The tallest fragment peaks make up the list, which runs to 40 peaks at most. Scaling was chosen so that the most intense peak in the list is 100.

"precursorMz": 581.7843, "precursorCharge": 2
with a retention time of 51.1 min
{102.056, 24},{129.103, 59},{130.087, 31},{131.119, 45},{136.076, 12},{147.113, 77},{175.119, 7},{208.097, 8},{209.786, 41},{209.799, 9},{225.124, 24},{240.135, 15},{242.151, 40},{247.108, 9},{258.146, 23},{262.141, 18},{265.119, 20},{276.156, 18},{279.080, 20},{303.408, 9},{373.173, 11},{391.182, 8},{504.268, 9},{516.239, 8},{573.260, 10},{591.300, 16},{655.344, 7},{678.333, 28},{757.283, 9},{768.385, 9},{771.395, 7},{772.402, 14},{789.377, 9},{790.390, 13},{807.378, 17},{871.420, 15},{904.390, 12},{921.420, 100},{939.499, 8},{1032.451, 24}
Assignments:
y1	147.11
y2	262.14
y3	391.18
y4	504.27
y5	591.30
y6	678.33
y7	807.38
y8	921.42
b2	242.15
y1-H2O	129.10
y1-NH3	130.09
y3-H2O	373.17
y8-NH3	904.39
y9-NH3	1032.45
y9-H2O²⁺	516.24
b2-NH3	225.12
imm(E)	102.06
Best hit: LQNESSLEDK - almost certain, 99%
Chemical formula: C47H79N13O21
Calculated monoisotopic mass: 1161.5513 Da
Precursor mass error: +2.3 ppm
Bonds covered: 8 of 9
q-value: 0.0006
Precursor neutral mass: 1161.554 Da

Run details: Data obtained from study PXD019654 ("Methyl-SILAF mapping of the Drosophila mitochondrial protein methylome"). Species sampled: Drosophila melanogaster. Protein digestion was performed with trypsin. Frag. method: HCD.